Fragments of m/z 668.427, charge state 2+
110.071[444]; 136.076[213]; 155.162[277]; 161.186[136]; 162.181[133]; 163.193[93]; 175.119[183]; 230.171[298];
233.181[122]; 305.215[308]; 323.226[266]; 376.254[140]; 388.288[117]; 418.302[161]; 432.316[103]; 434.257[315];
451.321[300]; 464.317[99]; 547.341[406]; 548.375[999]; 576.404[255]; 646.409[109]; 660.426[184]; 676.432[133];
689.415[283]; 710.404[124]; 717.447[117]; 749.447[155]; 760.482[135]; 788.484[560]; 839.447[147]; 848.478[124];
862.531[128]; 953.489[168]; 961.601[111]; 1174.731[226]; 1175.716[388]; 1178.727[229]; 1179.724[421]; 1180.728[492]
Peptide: [TMTpro]-EILGAPK[TMTpro]
Conf.: near certain, 98%
Could also be: n/a
Mods: a TMTpro tag on the N-terminus and a TMTpro tag on K7 | Formula: C49[13C]14H108N10[15N]4O16 | Theoretical neutral mass: 1334.8419 Da | Intensity explained: 35% | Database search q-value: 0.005 | Protein match: Transmembrane protein 100 (TMEM100, Q9NV29) | Location: 8-14 | Species: Homo sapiens
Annotated peaks: 305.215 = whole tag, 434.257 = b1, 451.321 = y1, 547.341 = b2, 548.375 = y2, 660.426 = b3, 676.432 = y4, 717.447 = b4, 788.484 = b5

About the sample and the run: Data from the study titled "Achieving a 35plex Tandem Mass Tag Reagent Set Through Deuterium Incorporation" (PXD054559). The specimen is from Homo sapiens. Sample details: material: cells. Digest: trypsin. The data were collected using HCD fragmentation.